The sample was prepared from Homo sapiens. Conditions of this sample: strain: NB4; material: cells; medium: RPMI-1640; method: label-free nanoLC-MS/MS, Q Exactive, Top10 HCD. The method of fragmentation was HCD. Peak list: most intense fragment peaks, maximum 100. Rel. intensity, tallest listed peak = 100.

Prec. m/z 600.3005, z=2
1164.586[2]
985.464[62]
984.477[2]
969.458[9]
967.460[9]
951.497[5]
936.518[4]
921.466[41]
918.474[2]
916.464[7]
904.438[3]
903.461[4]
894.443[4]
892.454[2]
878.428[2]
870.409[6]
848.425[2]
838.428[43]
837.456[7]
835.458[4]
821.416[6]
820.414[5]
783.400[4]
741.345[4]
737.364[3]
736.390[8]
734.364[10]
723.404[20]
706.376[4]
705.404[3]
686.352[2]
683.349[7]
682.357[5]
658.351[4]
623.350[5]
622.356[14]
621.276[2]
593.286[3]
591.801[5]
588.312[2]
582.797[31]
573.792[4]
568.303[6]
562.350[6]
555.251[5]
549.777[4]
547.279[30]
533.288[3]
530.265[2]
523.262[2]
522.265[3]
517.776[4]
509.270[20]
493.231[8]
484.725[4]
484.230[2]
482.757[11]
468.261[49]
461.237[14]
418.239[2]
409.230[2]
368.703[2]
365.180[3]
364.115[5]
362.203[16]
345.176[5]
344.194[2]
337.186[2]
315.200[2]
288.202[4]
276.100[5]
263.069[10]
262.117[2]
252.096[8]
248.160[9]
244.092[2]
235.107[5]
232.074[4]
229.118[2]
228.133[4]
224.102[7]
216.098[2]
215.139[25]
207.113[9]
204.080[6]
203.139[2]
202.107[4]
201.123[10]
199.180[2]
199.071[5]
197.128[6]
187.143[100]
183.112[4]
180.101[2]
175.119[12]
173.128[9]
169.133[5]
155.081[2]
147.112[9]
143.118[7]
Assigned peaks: {"a(2)": 187.143, "y(8)": 985.464, "y(7)": 838.428, "y(8)-CH4SO": 921.466, "b(2)": 215.139, "y(4)": 509.270, "y(6)": 723.404, "y(3)": 362.203, "y(5)": 622.356, "y(8)-CH4SO^2+": 461.237, "internal M(+15.99)D": 263.069, "y(1)": 147.112, "y(2)": 248.160, "y(8)-H2O": 967.460, "y(8)^2+": 493.231, "prec-CH4SO^2+": 568.303, "b(2)-H2O": 197.128, "y(3)-NH3": 345.176, "y(7)-H2O": 820.414, "internal M(+15.99)DT": 364.115, "y(6)-NH3": 706.376, "y(9)^2+": 549.777, "y(8)-NH3^2+": 484.725, "y(9)-CH4SO^2+": 517.776, "internal FN": 262.117, "y(8)-H2O^2+": 484.230, "y(3)-H2O": 344.194, "internal NT": 216.098}
Peptide matches:
1. TLM(+15.99)DTLFNTK 99%
Mods: oxidation on M3
Chemical formula: C52H86N12O18S
Error: -3.3 ppm